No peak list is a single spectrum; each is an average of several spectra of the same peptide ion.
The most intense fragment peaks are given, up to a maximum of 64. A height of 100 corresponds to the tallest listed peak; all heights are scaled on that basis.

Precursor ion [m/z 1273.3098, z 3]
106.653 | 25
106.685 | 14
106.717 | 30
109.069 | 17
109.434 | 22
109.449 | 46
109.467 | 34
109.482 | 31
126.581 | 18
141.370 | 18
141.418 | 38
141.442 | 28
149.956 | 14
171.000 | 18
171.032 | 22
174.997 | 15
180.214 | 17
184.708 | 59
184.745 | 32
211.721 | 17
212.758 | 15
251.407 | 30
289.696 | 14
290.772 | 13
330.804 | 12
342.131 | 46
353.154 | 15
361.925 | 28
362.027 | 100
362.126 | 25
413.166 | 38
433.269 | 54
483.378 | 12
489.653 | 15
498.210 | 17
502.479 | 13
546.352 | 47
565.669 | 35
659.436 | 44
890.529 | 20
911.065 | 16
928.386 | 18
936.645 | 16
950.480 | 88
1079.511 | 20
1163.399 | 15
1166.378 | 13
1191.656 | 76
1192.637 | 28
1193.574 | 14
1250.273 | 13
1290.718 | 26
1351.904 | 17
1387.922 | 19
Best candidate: [+304.2054]-QLLSSGVSDVPEDAVFTSVDQFLEPLELC[+57.0215]YR
Certainty: 90%
PTMs: an iTRAQ 8-plex tag on the N-terminus and carbamidomethylation on C29
Matched intensity: 32%
From protein: Phosphoenolpyruvate carboxylase 2 (PPC2, Q5GM68)
Protein positions: 384-414
Organism: Arabidopsis thaliana
Annotation: 342.131 [PED internal]; 413.166 [PEDA internal]; 433.269 [b1]; 498.210 [y3]; 546.352 [b2]; 659.436 [b3]; 890.529 [b6]; 950.480 [y7]; 1079.511 [y8]; 1191.656 [b9]; 1290.718 [b10]

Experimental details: The origin of the sample is Arabidopsis thaliana. The data were collected using HCD fragmentation.